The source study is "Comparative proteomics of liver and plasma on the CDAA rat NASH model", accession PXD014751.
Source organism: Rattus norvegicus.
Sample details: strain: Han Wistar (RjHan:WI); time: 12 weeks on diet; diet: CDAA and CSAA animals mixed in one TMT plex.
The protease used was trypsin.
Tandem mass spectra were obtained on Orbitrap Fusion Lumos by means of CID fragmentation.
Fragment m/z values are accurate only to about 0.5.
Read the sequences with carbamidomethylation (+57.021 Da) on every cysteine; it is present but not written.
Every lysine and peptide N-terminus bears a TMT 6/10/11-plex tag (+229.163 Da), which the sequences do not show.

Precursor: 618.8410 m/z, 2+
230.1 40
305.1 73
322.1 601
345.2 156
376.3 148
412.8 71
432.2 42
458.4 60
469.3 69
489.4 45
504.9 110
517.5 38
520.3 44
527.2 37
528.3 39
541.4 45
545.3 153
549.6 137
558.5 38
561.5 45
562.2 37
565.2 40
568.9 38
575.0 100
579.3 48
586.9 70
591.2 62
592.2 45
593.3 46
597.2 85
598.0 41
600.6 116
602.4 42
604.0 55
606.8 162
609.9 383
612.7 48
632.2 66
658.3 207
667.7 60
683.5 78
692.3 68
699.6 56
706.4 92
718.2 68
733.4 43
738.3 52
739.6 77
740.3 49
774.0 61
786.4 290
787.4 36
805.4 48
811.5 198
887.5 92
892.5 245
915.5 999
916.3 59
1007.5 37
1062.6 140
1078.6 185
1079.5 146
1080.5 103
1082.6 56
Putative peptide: DSLLQEFR
Est. probability: 99%
Modified residues: only the fixed ones; Error: -3.1 ppm; Bond coverage: 7 of 7; From protein: Protein AMBP (Ambp, Q64240); Location: 158-165; Observed mass: 1235.667 Da; Order taken from the database: none
Identified fragments: 322.1: y2 | 579.3: y4 | 692.3: y5 | 805.4: y6 | 892.5: y7 | 345.2: b1 | 432.2: b2 | 545.3: b3 | 658.3: b4 | 786.4: b5 | 915.5: b6 | 1062.6: b7 | 305.1: y2-NH3 | 887.5: a6 | 609.9: precursor-H2O 2+ | 916.3: b6 13C